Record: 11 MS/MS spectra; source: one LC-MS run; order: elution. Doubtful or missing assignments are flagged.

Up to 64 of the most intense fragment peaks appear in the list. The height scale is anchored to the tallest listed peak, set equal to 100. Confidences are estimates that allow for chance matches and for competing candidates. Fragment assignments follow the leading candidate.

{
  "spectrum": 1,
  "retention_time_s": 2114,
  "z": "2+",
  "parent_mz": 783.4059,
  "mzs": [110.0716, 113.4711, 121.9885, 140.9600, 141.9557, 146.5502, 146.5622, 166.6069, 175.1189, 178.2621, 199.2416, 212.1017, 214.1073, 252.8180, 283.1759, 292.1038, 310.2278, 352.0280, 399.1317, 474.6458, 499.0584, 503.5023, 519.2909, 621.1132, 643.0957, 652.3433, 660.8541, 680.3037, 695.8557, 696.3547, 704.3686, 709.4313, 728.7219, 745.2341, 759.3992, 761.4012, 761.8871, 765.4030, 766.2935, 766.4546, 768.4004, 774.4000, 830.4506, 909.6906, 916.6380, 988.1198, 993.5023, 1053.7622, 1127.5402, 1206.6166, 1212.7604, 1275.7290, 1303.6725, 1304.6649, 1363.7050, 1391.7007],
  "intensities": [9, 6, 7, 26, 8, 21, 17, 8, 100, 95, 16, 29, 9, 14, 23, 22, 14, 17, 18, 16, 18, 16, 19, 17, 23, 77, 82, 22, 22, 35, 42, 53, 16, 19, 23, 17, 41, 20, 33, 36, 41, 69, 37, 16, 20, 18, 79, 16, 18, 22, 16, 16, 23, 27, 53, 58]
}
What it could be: no peptide assigned

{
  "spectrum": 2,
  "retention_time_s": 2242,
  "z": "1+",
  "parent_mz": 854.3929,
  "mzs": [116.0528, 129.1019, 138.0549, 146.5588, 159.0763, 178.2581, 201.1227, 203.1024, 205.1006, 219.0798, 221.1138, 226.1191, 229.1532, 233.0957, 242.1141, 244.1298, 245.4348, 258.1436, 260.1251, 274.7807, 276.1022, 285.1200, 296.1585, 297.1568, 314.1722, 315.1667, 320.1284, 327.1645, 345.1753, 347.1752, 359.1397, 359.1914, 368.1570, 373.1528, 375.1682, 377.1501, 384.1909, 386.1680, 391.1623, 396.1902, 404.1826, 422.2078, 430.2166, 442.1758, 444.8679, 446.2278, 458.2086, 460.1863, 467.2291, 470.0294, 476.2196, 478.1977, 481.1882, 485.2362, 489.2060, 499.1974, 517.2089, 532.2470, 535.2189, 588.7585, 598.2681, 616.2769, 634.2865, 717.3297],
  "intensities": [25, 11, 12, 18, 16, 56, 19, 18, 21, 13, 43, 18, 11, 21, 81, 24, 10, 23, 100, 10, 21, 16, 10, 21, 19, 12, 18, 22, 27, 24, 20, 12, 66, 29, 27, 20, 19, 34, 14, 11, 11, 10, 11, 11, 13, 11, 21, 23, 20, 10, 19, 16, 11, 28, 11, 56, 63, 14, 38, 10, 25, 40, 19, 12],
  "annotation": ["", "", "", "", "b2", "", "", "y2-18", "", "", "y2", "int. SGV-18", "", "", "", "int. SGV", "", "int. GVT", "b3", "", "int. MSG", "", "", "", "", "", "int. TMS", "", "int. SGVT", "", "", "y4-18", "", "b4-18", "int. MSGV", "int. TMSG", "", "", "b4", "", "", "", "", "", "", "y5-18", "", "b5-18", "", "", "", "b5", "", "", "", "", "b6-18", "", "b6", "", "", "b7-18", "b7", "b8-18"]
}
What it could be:
#1 SATMSGVTT [probable]

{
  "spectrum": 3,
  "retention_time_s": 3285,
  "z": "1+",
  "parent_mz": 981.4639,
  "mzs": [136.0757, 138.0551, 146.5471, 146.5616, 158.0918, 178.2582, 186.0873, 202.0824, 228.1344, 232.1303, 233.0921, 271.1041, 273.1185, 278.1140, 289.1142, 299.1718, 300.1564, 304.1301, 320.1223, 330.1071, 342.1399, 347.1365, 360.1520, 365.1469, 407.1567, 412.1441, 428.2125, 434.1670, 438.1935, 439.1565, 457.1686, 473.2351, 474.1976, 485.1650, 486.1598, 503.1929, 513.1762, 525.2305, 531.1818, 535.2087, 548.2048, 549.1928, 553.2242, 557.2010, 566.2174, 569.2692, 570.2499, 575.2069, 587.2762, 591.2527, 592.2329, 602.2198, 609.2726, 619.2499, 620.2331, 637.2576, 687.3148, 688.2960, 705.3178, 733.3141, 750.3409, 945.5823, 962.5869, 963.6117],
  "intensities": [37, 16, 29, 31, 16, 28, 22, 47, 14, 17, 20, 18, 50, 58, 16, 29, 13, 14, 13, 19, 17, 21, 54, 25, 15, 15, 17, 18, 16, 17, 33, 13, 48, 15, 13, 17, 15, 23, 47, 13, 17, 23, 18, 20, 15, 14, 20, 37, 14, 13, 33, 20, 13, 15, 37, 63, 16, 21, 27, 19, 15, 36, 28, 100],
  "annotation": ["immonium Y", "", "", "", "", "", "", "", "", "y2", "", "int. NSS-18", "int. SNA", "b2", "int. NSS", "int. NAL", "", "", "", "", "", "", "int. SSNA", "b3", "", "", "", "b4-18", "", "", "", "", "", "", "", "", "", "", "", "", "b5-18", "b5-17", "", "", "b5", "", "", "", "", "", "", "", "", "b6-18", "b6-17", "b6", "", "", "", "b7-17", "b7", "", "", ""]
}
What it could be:
#1 YNSSNALNV [probable]

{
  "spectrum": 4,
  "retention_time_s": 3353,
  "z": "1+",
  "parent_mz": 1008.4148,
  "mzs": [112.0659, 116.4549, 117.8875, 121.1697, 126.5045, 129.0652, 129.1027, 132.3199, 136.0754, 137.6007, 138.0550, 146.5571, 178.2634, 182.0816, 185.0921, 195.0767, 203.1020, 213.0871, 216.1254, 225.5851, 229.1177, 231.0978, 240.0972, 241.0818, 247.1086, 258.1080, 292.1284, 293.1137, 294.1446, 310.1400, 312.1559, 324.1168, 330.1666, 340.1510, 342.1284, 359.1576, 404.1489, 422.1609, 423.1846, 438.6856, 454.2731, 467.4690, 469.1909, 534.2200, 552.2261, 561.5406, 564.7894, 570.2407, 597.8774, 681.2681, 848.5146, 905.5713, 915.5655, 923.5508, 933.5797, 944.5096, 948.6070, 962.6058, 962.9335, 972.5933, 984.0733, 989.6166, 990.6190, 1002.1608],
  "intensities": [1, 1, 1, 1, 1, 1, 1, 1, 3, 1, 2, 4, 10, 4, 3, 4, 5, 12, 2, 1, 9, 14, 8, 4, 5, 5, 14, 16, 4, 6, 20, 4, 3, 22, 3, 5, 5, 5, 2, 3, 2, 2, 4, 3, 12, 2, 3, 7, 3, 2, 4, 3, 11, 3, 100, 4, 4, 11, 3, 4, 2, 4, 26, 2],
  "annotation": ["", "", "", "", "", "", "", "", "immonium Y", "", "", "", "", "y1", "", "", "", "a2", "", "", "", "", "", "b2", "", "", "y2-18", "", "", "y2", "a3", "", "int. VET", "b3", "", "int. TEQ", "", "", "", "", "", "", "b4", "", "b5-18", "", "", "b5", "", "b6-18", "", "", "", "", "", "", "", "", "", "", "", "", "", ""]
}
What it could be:
#1 (pyro)-QEVETEQY [probable]

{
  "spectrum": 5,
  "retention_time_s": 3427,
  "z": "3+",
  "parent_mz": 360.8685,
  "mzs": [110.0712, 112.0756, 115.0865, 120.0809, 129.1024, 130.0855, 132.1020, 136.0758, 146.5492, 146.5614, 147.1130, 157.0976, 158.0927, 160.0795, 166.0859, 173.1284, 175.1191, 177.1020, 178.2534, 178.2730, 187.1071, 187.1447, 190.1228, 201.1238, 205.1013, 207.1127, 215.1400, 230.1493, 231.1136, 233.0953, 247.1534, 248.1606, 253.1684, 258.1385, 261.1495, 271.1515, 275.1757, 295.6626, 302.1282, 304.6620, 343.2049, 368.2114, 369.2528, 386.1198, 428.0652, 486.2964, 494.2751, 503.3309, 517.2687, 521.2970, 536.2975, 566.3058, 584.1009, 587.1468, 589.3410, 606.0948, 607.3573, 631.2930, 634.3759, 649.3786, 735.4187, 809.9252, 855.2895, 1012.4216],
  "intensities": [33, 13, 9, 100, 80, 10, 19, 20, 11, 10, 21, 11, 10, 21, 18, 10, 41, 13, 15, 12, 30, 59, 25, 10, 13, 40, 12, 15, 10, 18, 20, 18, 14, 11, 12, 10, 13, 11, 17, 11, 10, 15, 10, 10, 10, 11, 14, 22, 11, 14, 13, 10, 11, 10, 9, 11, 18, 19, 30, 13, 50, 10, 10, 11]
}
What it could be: no reliable match

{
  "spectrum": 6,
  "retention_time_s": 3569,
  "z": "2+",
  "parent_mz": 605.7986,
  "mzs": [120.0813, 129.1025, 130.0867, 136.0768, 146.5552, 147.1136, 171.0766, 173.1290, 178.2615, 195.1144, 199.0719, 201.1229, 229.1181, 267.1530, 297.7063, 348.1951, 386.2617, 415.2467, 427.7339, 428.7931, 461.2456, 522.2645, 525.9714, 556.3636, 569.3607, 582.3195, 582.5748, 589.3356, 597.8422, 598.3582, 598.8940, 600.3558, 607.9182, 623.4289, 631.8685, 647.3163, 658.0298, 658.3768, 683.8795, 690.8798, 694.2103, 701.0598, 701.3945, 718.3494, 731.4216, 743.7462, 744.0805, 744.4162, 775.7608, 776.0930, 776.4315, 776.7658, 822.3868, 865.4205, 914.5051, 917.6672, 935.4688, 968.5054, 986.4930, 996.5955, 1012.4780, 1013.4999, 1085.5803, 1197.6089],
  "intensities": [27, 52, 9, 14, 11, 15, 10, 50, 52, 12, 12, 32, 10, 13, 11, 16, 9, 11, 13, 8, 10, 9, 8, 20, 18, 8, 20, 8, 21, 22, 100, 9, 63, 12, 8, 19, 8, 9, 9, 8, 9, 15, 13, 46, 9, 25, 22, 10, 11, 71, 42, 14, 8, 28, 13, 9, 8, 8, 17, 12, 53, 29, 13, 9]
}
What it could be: not identified

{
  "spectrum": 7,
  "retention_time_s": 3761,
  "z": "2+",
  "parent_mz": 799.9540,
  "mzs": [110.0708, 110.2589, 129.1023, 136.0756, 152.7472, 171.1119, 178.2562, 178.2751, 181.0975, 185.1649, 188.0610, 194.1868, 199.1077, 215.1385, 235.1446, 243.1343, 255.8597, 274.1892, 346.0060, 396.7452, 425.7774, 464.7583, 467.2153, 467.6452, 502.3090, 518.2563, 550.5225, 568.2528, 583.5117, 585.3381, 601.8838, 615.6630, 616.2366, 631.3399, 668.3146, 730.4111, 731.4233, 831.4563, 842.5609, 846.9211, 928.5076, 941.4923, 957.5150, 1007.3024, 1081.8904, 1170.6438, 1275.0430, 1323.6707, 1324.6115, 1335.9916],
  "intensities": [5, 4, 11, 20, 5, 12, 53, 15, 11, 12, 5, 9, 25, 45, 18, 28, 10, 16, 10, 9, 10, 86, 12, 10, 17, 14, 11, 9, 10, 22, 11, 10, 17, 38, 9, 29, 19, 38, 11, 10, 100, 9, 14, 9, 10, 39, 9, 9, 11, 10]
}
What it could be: unknown

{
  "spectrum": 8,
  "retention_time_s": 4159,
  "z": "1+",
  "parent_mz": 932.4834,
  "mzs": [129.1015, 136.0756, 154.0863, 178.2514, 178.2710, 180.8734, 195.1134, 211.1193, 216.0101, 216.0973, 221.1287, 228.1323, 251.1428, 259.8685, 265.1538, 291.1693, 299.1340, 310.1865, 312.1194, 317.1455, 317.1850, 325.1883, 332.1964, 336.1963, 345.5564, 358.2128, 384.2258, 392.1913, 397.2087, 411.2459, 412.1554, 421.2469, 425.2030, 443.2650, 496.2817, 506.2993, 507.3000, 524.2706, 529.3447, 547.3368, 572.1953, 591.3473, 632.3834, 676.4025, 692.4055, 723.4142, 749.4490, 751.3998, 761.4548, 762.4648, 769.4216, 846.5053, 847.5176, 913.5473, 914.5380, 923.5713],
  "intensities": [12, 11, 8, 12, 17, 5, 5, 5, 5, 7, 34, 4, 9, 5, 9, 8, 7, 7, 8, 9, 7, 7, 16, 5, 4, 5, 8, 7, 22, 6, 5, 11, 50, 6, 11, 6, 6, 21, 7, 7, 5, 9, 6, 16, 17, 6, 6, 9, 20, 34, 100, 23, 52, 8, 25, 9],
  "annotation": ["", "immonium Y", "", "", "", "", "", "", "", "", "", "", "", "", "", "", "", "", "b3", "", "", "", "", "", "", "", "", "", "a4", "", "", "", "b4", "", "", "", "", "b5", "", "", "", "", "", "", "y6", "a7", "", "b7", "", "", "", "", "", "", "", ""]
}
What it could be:
#1 (pyro)-QEALVARY [probable]

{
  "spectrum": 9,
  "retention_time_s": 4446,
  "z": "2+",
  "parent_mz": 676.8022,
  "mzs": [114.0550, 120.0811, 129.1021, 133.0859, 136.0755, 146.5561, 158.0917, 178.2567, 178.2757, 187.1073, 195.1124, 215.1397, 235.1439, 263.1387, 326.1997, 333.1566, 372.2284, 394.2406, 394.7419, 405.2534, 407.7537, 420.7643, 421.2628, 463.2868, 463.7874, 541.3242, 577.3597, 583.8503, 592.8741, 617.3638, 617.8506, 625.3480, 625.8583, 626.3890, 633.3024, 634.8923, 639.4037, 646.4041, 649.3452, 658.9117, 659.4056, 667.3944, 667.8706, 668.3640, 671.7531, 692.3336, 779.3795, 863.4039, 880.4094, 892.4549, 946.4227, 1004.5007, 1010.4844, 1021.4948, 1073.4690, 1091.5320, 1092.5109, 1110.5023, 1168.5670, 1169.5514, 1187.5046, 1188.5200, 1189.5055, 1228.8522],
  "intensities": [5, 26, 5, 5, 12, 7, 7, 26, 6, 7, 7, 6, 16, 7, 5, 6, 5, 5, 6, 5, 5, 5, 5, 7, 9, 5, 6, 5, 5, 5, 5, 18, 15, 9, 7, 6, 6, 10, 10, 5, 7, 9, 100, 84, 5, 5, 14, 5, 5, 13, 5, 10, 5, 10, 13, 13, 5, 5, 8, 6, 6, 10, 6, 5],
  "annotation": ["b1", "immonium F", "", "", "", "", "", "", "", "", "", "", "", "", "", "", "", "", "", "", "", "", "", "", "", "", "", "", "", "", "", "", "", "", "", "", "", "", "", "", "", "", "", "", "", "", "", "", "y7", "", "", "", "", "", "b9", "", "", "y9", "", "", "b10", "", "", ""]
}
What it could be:
#1 (ac)-AETEERSLDNF [possible]

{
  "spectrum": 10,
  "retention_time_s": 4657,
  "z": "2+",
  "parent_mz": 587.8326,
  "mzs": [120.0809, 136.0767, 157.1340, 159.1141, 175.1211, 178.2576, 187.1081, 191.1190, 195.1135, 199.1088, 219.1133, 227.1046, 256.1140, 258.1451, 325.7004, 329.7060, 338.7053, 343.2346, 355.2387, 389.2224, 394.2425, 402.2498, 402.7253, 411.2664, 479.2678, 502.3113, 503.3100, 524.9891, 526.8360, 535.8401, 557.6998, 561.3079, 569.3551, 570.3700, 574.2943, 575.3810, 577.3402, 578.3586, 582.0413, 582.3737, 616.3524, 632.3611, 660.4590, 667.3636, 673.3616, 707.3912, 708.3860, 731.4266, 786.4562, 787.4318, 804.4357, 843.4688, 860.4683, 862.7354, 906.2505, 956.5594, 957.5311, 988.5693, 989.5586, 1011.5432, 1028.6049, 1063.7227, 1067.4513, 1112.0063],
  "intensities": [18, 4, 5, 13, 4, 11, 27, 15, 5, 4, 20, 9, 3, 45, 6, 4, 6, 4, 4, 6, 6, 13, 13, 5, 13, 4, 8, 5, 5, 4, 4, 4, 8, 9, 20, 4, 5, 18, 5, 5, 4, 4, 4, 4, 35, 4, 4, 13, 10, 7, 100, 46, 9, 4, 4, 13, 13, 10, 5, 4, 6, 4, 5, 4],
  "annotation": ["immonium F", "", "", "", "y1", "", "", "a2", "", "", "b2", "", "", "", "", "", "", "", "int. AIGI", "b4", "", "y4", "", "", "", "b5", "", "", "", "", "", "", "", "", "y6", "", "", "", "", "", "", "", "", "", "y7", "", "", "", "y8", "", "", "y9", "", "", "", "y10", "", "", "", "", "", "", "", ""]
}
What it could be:
#1 FAIGIVGDAGVR [confident]

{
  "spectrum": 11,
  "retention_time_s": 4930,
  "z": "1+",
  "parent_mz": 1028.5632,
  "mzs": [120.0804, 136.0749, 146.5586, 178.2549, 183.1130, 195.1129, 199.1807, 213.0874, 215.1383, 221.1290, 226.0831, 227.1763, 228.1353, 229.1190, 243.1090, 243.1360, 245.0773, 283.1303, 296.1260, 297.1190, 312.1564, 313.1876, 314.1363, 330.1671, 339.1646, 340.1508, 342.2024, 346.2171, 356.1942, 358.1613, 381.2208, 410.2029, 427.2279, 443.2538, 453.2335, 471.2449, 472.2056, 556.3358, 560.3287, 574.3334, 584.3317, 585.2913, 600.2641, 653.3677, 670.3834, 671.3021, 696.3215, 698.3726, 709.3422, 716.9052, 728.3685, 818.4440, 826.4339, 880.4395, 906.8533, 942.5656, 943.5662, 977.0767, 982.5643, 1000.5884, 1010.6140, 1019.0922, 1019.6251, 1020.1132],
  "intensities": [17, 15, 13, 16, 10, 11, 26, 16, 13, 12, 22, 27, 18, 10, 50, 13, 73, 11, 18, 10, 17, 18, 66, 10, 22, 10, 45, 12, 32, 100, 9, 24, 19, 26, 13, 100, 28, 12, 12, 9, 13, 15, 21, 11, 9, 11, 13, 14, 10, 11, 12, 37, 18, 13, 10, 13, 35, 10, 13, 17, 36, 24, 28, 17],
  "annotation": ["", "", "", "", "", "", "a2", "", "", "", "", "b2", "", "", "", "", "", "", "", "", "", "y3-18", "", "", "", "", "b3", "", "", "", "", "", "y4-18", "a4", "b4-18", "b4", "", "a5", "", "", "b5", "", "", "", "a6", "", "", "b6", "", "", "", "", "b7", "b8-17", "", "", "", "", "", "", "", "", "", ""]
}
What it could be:
#1 LIDELNQAL [probable]

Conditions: organism=Homo sapiens. Sample conditions: clinical group: acute myeloid leukemia; extract: HLA-bound peptides (immunoprecipitation). No protease digestion was performed before the peptides were measured. The peptide ions were fragmented by HCD.